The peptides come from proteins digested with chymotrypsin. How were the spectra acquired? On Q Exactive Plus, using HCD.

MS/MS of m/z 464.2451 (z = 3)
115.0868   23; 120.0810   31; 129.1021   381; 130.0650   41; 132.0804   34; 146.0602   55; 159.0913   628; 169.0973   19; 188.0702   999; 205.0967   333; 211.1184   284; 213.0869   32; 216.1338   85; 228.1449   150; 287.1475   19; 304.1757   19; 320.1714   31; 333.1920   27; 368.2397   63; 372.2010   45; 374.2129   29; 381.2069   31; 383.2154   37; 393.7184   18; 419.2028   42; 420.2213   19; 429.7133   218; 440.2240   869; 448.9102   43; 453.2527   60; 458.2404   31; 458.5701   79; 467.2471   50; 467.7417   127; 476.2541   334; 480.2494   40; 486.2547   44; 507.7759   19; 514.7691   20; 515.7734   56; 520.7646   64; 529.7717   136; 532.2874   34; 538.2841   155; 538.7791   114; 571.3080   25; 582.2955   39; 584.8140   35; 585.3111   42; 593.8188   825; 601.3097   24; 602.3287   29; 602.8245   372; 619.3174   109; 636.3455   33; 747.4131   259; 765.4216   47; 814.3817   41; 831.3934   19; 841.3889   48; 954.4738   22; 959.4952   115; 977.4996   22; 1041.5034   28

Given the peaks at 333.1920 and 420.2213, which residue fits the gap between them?
Peak-to-peak difference 87.0293; matches serine (S), residue mass 87.0320.

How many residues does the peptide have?
11 residues in total.

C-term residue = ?
Tryptophan, W.

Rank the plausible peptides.
ARPDFRDISKW
Estimated probability: 99%

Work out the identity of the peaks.
imm F	120.0810
imm W	159.0913
y1	205.0967
b2-NH3	211.1184
internal PD	213.0869
internal SK	216.1338
b2	228.1449
internal FR	304.1757
y2	333.1920
b6++	372.2010
y6-H2O++	393.7184
internal DFR	419.2028
y3	420.2213
b7++	429.7133
b4	440.2240
parent-H2O+++	458.2404
parent-NH3+++	458.5701
y7-H2O++	467.2471
y7-NH3++	467.7417
y7++	476.2541
b8++	486.2547
b9-H2O++	520.7646
b9++	529.7717
internal FRDI	532.2874
y9++	582.2955
b10-H2O++	584.8140
b10-NH3++	585.3111
b10++	593.8188
b7-NH3	841.3889
b8-NH3	954.4738
b9-NH3	1041.5034

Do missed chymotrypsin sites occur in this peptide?
No cut occurred after F5, so the count is 1.

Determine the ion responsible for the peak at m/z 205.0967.
m/z 205.0967, ion y1, the last residue (W), charge 1+.

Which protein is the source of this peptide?
PRA1 family protein 3 (ARL6IP5, O75915), residues 22 to 32.